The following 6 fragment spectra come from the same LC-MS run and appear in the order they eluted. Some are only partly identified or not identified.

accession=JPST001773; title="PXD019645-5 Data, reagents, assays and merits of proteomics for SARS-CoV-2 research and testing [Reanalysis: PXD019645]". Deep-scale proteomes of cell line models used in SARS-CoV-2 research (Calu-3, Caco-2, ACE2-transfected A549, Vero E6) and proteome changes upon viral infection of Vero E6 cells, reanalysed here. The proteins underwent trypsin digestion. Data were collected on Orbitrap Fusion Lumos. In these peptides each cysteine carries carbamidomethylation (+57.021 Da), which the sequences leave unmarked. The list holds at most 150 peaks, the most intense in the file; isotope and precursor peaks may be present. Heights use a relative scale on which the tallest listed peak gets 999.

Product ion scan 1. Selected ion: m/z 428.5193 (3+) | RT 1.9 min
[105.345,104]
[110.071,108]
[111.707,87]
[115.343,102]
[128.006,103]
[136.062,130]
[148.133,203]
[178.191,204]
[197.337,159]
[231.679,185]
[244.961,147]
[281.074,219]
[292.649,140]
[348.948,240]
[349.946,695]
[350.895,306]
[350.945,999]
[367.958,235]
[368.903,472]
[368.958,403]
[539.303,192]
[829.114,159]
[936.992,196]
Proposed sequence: unassigned
Neutral mass: 1282.536 Da

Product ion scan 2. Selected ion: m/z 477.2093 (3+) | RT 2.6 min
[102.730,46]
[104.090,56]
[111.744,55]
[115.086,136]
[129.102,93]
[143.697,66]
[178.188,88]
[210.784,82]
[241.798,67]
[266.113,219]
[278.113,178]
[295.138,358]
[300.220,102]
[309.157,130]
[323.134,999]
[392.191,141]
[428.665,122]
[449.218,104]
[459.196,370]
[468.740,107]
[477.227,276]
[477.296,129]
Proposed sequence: unknown
Neutral mass: 1428.606 Da

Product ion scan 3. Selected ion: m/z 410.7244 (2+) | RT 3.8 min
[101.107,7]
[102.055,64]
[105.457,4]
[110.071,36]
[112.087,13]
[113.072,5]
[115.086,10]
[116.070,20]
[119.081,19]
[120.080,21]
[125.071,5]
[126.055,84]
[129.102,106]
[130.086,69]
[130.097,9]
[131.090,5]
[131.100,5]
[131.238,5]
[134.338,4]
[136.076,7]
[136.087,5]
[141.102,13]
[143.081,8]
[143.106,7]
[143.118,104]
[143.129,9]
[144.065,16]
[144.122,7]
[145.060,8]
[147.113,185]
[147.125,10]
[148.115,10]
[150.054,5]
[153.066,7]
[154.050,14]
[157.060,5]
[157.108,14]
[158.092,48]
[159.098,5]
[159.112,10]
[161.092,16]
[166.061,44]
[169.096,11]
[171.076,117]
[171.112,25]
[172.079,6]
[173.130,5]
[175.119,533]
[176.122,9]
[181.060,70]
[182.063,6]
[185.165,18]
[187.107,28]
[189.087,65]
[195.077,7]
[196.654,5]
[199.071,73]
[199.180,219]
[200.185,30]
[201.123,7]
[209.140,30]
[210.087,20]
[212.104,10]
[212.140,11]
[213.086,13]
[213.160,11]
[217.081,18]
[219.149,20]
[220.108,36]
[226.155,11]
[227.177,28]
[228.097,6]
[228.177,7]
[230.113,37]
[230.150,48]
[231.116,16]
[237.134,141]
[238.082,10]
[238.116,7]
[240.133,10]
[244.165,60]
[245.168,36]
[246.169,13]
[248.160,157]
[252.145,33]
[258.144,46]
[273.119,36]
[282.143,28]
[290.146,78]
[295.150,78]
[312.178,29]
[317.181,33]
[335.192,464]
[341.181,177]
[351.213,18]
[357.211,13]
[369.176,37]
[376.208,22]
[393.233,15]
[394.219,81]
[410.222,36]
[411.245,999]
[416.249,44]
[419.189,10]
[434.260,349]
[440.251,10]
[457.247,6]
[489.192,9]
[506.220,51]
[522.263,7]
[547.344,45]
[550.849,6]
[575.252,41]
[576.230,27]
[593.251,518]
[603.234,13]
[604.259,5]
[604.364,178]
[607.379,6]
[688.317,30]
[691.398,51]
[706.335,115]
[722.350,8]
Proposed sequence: no reliable match
Neutral mass: 819.434 Da

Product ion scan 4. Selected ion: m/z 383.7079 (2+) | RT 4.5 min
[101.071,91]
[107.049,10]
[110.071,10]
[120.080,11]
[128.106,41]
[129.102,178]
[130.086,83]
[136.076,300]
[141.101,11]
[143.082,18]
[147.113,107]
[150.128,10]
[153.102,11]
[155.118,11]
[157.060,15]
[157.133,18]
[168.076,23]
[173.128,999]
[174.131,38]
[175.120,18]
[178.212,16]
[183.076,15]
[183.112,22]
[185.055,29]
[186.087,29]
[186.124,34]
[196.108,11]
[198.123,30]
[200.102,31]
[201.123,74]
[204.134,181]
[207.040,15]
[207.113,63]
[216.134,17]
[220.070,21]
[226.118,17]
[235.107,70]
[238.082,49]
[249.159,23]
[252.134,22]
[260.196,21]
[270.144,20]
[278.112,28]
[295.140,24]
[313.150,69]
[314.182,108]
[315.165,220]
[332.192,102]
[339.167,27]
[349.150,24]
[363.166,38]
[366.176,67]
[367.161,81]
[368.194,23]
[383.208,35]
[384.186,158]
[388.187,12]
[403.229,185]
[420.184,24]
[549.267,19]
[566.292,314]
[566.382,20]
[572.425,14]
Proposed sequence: unidentified
Neutral mass: 765.401 Da

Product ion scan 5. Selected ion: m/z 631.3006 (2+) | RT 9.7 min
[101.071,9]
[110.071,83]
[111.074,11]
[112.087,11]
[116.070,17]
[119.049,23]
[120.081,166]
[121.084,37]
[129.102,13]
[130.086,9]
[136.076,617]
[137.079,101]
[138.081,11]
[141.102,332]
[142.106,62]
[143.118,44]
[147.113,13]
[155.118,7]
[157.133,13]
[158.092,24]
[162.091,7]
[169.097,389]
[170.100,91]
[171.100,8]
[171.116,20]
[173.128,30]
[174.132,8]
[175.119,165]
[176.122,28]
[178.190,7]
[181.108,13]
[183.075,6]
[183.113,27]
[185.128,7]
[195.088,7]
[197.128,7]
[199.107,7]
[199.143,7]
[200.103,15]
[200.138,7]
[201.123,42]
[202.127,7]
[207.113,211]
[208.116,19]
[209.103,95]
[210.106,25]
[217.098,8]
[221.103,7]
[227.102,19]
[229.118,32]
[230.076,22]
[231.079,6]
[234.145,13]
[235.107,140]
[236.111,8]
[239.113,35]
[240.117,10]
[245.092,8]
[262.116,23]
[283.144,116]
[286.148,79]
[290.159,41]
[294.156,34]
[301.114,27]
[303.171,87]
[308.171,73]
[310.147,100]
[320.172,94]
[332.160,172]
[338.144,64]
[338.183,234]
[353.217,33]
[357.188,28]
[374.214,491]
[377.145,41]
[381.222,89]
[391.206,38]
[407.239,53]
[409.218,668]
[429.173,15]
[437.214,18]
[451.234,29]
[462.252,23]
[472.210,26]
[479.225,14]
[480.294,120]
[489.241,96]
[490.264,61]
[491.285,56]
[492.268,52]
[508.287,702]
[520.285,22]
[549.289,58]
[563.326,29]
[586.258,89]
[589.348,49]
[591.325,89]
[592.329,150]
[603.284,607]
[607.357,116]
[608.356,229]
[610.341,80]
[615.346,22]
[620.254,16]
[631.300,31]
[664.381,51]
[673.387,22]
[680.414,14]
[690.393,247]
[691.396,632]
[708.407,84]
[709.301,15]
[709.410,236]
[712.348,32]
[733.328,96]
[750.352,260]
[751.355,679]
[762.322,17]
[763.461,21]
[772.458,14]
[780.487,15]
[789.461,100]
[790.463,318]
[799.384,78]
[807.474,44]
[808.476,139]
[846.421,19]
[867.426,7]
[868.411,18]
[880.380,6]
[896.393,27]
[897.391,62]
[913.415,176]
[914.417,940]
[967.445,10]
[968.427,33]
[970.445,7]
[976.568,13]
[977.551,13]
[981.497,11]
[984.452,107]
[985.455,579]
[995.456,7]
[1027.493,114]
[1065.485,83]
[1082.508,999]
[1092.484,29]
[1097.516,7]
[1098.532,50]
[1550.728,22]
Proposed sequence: no peptide assigned
Neutral mass: 1260.587 Da

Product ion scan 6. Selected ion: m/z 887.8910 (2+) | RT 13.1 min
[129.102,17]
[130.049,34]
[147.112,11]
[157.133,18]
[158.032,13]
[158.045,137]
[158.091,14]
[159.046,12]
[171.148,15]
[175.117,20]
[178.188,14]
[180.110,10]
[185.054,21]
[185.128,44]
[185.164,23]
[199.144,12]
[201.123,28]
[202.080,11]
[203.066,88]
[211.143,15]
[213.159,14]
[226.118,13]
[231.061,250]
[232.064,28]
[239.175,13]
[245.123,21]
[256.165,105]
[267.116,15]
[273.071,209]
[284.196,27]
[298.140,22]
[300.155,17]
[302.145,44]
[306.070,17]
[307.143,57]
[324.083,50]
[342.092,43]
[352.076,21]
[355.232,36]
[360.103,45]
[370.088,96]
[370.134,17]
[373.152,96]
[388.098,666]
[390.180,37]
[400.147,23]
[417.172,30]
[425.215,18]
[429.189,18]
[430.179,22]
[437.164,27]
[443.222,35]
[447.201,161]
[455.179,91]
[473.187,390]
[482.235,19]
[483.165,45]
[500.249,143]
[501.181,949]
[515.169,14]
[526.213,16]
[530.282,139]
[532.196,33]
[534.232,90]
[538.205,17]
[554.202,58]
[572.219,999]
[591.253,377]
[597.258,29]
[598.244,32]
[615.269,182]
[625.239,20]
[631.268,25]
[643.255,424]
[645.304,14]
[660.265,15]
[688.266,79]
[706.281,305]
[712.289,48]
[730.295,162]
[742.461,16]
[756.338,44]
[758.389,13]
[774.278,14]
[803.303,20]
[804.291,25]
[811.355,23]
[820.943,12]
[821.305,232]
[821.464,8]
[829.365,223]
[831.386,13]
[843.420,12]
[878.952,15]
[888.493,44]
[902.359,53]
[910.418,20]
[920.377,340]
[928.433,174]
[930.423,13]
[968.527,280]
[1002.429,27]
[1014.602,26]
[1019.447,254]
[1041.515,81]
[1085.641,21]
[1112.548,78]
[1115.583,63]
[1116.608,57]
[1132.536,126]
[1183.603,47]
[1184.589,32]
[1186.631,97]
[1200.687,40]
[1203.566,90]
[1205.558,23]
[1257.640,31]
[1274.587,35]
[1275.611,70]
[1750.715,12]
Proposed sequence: no confident match
Neutral mass: 1773.767 Da